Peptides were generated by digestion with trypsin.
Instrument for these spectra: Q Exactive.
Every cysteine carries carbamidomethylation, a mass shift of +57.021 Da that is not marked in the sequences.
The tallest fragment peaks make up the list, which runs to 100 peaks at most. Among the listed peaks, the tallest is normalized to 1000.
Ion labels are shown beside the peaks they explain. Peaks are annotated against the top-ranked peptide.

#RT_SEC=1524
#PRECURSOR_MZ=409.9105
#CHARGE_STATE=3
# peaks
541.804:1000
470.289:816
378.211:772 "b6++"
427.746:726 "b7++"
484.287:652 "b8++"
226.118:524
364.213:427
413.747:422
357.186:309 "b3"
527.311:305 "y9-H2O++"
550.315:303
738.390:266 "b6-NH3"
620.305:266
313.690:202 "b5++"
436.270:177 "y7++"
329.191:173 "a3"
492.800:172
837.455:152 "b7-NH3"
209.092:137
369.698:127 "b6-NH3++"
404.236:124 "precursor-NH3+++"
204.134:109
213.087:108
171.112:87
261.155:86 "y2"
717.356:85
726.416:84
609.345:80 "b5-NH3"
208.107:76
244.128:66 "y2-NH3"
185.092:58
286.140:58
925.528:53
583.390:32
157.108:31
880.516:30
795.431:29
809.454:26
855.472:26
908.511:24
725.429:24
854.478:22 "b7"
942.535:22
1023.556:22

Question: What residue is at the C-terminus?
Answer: K (lysine).

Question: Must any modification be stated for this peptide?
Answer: None.

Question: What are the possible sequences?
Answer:
1. RAELREVLNK (prob. 99%)

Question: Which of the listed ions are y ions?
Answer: y2 and y7.